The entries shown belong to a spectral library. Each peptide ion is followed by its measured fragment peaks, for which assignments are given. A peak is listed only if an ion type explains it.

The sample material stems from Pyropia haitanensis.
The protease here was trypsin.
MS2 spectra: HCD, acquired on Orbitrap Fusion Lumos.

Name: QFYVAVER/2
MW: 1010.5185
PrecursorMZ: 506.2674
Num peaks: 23
101.070 76 a1
120.080 250 immonium F
136.075 999 immonium Y
158.092 43 y1-NH3
175.119 360 y1
248.140 178 a2
258.124 227 b2-H2O
259.109 52 b2-NH3
276.135 97 b2
283.144 604 FY-CO internal
287.137 87 y2-NH3
304.164 61 y2
311.142 95 FY internal
334.176 54 YVA internal
403.229 161 y3
421.190 85 b3-H2O
422.174 102 b3-NH3
474.269 975 y4
497.261 272 prec-H2O^2
497.763 288 prec-NH3^2
573.334 423 y5
736.403 743 y6
883.465 101 y7
Certainty: very high, 99%

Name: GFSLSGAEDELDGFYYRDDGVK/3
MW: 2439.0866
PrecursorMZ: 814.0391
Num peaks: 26
173.128 478 SL-CO internal
177.101 881 a2
201.122 206 SL internal
205.097 487 b2
245.078 129 ED internal
274.118 443 b3-H2O
292.129 607 b3
303.203 537 y3
373.135 88 GAED internal
387.205 173 b4-H2O
418.226 202 y4
610.290 160 y10^2
667.792 108 y11^2
724.352 106 y12^2
780.359 141 y13-NH3^2
788.863 194 y13^2
846.391 277 y14^2
852.420 265 y7
910.893 268 y15^2
974.938 424 y17^2
975.439 668 y17^2+i
1015.470 273 y8
1018.453 848 y18^2
1162.568 152 y9
1219.570 999 y10
1334.603 620 y11
Certainty: very high, 99%

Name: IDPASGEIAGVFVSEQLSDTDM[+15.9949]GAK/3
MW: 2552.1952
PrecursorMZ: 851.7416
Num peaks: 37
217.083 232 SE internal
219.151 119 VF-CO internal
229.120 96 b2
247.145 106 VF internal
275.173 106 y3
345.143 200 SEQ internal
422.208 180 y4
442.196 274 PASGE internal
532.249 96 y10-H2O^2
537.244 158 y5
555.278 224 PASGEI internal
638.287 298 y6
670.312 243 b7
689.316 143 y7-CH4SO
753.313 280 y7
776.350 499 y8-CH4SO
783.401 344 b8
822.342 89 y8-H2O
840.347 999 y8
854.442 136 b9
889.432 243 y9-CH4SO
911.451 290 b10
935.404 69 y9-H2O
953.435 466 y9
1010.514 372 b11
1017.488 114 y10-CH4SO
1063.486 76 y10-H2O
1064.463 216 y10-NH3
1081.482 194 y10
1146.528 76 y11-CH4SO
1157.586 155 b12
1210.522 119 y11
1211.566 79 y24-H2O^2
1233.567 323 y12-CH4SO
1297.561 377 y12
1396.643 92 y13
1479.705 71 y14-CH4SO
Certainty: very high, 99%